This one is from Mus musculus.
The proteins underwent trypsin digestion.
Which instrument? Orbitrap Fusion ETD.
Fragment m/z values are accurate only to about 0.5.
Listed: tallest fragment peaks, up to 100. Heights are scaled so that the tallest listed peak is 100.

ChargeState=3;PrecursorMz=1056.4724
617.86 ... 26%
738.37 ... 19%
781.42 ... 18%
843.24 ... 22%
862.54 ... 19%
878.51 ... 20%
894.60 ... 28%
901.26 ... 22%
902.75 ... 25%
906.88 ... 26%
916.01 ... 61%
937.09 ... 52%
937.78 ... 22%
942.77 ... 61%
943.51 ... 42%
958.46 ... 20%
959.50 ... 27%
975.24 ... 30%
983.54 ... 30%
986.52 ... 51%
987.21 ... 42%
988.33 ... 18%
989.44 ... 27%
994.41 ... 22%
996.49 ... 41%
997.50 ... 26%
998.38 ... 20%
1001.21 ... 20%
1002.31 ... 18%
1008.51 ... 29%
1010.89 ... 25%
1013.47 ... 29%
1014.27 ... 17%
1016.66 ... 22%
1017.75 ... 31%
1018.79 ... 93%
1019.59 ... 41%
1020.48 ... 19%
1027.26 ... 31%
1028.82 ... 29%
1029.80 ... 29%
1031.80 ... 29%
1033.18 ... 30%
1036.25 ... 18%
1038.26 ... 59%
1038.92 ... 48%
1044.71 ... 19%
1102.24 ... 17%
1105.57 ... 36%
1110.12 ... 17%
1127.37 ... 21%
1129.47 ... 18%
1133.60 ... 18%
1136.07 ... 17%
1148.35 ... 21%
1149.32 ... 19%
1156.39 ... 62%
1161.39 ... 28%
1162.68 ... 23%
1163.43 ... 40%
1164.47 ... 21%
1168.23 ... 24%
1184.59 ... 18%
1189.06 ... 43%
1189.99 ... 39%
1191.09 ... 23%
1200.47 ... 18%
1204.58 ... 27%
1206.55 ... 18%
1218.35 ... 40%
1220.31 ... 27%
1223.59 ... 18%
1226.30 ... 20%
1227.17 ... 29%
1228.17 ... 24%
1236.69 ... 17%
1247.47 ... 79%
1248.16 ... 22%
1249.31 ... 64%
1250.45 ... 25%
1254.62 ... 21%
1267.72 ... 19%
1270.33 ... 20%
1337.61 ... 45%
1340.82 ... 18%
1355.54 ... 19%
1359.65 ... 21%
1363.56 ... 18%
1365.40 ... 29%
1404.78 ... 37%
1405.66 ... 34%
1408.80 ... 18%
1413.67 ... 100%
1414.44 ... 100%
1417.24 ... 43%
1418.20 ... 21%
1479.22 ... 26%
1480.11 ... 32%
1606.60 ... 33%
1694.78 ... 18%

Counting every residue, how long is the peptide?
A total of 27 residues.

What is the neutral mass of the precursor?
From (m/z − 1.00728) × 3 we get 3166.395 Da.

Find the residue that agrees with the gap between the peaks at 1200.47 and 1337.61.
Difference 137.14, in line with histidine (H) (residue mass 137.06).

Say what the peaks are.
901.26 y8 | 1148.35 y10 +C[Carbamidomethyl]S | 1249.31 y11 +T | 1363.56 y12 +N | 1606.60 y14 +GW | 916.01 y16^2 +HS | 1105.57 y19^2 +ELH | 1163.43 y20^2 +D | 1227.17 y21^2 +K | 1365.40 y23^2 +YL | 1413.67 y24^2 +P | 942.77 y24^3 | 1479.22 y25^2 +M | 986.52 y25^3 | 1018.79 y26^3 +P | 958.46 b8 | 1200.47 b10 +EL | 1337.61 b11 +H | 781.42 b13^2 +HS | 1359.65 b23^2 | 1417.24 b24^2 +D | 1149.32 y10 isotope | 1250.45 y11 isotope

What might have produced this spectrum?
LPMPYLKDELHHSGWNTC[Carbamidomethyl]SSC[Carbamidomethyl]FGDSTK - very strong

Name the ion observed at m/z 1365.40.
The m/z 1365.40 peak is y23^2, meaning the last 23 residues (YLKDELHHSGWNTCSSCFGDSTK), charge 2+.

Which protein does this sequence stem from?
Selenium-binding protein 2 (Selenbp2, Q63836), residues 63 to 89; the same sequence is also encoded elsewhere (other genes: 1).

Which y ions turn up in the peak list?
y8, y10, y11, y12, y14, y16, y19, y20, y21, y23, y24, y25 and y26.